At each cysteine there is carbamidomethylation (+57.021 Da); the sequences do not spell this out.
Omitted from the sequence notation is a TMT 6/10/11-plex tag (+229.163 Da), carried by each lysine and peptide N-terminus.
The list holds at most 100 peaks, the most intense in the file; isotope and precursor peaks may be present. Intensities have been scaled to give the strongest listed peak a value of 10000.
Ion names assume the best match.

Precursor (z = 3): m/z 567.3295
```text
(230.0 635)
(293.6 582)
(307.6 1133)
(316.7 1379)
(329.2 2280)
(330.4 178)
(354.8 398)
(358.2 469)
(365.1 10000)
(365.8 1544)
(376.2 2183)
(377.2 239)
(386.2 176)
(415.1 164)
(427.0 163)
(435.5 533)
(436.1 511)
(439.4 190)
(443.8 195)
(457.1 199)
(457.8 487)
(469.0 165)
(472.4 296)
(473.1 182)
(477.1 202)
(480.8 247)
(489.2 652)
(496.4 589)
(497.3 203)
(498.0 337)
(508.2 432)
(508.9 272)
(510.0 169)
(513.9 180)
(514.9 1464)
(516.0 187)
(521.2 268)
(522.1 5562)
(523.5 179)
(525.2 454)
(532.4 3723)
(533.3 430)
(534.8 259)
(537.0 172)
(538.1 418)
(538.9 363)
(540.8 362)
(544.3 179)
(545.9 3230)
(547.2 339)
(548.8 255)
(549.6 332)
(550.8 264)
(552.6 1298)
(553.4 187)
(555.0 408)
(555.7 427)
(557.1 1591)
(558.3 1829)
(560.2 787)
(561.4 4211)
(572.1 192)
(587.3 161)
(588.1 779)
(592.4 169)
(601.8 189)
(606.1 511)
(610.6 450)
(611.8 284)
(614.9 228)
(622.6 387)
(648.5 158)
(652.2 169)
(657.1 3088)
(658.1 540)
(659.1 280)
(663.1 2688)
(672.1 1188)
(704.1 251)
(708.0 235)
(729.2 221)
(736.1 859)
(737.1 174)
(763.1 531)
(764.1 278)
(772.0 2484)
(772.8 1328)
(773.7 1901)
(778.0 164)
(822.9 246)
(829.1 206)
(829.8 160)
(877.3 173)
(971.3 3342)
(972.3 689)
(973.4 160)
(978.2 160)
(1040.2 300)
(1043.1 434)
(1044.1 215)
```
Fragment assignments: [(376.2, "y(1)"), (489.2, "y(2)"), (560.2, "y(3)"), (657.1, "y(4)"), (329.2, "y(4)++"), (971.3, "y(7)"), (307.6, "b(3)++"), (729.2, "b(4)"), (365.1, "b(4)++"), (522.1, "b(7)++"), (606.1, "b(9)++"), (663.1, "b(10)++"), (561.4, "precursor-H2O+++"), (377.2, "y(1) isotope"), (658.1, "y(4) isotope"), (972.3, "y(7) isotope")]
Top candidate: RVEN[Deamidated]GQEPAIK
Probability correct: 0.95
PTMs: deamidation on N4; Molecular formula: C68[13C]8H128N18[15N]2O23; Calculated monoisotopic mass: 1698.9670 Da; Share of listed intensity explained: 46%; Bonds covered: 6 of 10; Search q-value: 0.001; Organism: Mus musculus; Residues whose order the peaks leave open: R1-E3, G5-E7

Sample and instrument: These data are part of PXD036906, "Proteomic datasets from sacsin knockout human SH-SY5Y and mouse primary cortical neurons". Organism of origin: Mus musculus. Proteins were digested with trypsin. The data were collected using CID fragmentation. Fragment tolerance: 0.5 m/z.